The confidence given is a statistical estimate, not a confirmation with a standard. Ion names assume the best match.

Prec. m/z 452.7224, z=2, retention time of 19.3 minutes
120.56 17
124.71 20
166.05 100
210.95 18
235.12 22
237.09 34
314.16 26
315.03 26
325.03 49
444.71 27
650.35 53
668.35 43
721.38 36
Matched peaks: 166.05 -> y1, 237.09 -> y2, 235.12 -> b2, 668.35 -> b7, 314.16 -> b3-H2O, 650.35 -> b7-H2O, 721.38 -> b8-H2O
Best hit: HPPPPAAAM(ox)
Confidence: 0.90
PTMs: oxidation on M9
Elemental formula: C40H61N11O11S
Monoisotopic mass: 903.4273 Da
Precursor mass error: +3.3 ppm
Share of listed intensity explained: 67%
Bond coverage: 3 of 8
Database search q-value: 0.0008
Taxon: Homo sapiens
Measured neutral mass: 903.430 Da
Stretches of unproven order: H1-P2, P3-A7

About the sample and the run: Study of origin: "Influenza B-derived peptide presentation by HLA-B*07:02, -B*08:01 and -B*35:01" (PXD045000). The sample material stems from Homo sapiens. The study identifies influenza B virus peptides presented by HLA-B*07:02, -B*08:01 and -B*35:01, using C1R B-lymphoblastoid cells transfected with each allele, infected with influenza B or left uninfected, and profiling HLA class I immunopeptidomes. This deposit holds the uninfected C1R.B*07:02 and C1R.B*35:01 samples, each split into 9 peptide fraction pools. Sample conditions: strain: C1R.B*35:01; material: B-lymphoblastoid cells; genotype: transfected with HLA-B*35:01; treatment: uninfected; extract: HLA class I peptides immunopurified with W6/32 antibody; fraction: pool 8. Which protease was used? None; the peptides were measured undigested. Instrument for these spectra: Q Exactive.